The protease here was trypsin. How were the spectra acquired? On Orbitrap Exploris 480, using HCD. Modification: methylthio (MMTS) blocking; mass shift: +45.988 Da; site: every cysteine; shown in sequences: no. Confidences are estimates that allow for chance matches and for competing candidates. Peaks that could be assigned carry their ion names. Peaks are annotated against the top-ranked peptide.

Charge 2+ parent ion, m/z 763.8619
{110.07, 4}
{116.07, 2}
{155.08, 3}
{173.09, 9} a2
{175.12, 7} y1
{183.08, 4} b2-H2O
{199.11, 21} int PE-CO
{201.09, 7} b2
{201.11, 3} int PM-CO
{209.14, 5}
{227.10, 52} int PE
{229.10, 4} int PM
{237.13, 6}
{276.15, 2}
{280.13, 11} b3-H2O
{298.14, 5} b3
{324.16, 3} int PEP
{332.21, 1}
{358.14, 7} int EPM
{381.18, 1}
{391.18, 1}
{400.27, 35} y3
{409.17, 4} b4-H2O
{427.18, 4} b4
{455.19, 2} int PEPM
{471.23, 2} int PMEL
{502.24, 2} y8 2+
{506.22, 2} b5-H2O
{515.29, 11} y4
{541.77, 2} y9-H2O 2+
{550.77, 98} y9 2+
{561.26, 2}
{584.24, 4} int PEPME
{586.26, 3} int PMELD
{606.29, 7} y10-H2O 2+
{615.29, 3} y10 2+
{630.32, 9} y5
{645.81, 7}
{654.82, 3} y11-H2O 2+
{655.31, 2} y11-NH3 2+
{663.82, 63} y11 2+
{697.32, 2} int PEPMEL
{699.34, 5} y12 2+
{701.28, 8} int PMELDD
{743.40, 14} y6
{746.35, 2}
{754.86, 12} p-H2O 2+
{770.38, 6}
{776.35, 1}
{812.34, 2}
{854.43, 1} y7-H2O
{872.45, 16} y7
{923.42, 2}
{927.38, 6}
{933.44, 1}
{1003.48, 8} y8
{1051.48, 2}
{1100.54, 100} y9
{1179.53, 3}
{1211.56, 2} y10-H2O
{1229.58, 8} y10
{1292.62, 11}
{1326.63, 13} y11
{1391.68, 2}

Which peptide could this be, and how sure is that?
EAPEPMELDDPKR (prob. 0.99)

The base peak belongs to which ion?
Ion: y9. m/z: 1100.54. Corresponds to the last 9 residues (PMELDDPKR), charge 1+.

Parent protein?
Signal transducer and activator of transcription 1 (Stat1, A0A0G2JX93), residues 1084 to 1096 (shared; other genes: 1).

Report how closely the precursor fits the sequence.
By calculation the m/z is 763.8614, which means an error of +0.6 ppm.